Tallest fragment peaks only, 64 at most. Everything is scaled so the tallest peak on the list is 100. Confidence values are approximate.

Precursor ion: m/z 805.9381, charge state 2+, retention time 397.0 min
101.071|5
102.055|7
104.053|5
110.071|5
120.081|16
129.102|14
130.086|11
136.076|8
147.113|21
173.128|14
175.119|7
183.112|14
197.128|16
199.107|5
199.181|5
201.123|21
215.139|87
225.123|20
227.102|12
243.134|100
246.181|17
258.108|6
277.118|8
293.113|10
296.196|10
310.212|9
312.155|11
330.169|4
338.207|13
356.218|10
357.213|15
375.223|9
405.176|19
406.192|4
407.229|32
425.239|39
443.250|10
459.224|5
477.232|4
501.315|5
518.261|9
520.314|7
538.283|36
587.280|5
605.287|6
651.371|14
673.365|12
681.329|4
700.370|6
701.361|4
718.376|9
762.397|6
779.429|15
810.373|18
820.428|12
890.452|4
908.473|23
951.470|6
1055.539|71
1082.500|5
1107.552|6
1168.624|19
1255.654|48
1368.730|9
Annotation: imm(Q) at 101.07, a(1) at 102.06, imm(F) at 120.08, y(1)-H2O at 129.10, y(1)-NH3 at 130.09, imm(Y) at 136.08, y(1) at 147.11, internal IS-CO at 173.13, internal IS-H2O at 183.11, internal IS at 201.12, a(2) at 215.14, b(2)-H2O at 225.12, b(2) at 243.13, y(2) at 246.18, internal EQ at 258.11, internal FE at 277.12, internal YE at 293.11, b(3)-H2O at 338.21, b(3) at 356.22, y(3)-H2O at 357.21, y(3) at 375.22, internal FEQ at 405.18, b(4)-H2O at 425.24, b(4) at 443.25, internal SIFE at 477.23, internal IFEQ at 518.26, y(4) at 538.28, y(5) at 651.37, y(6)-NH3 at 762.40, y(6) at 779.43, y(7)-H2O at 890.45, y(7) at 908.47, y(8) at 1055.54, y(9) at 1168.62, y(10) at 1255.65, y(11) at 1368.73
Call: ELISIFEQIYEVK [confident]
Mods: none; Molecular formula: C76H119N15O23; Theoretical neutral mass: 1609.8603 Da; Explained intensity: 76%; Backbone bonds with an ion: 11 of 12; Order not fixed by the main ion series: E1-L2

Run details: Organism: Homo sapiens. The sample: material: ejaculated spermatozoa. Proteins were cut into peptides with trypsin. Fragmentation technique: HCD.